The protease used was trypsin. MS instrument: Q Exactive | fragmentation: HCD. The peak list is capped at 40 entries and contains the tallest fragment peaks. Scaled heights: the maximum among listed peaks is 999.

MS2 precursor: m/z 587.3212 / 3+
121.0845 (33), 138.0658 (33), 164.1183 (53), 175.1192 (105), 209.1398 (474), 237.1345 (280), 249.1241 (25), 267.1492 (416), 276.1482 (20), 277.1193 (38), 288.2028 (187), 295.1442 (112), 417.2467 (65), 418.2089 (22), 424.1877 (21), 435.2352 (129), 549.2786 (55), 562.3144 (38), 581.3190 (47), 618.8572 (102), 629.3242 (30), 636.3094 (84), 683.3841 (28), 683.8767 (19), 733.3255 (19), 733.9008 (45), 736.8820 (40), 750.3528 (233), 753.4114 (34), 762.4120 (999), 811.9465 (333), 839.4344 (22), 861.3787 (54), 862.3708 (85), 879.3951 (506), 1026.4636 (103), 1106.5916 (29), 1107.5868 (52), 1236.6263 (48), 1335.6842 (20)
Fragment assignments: 175.1192 (y1 +R), 288.2028 (y2 +I), 417.2467 (y3 +E), 629.3242 (y5 +PD), 562.3144 (y10 2+), 618.8572 (y11 2+ +I), 683.3841 (y12 2+ +E), 733.9008 (y13 2+ +T), 762.4120 (y14 2+ +G), 811.9465 (y15 2+ +V), 237.1345 (b2 +HV), 736.8820 (b14 2+), 839.4344 (y7-NH3), 1106.5916 (y10-NH3), 753.4114 (y14-H2O 2+), 276.1482 (b3-H2O), 209.1398 (a2), 581.3190 (prec-H2O 3+)
What it could be:
  HVGTEIGPIARPDEIR, probability 99%
Error: +2.3 ppm; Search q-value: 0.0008; Observed mass: 1758.942 Da; Cleavage: one end was not made by the enzyme; Order not shown by the fragments: G7-R11, P12-D13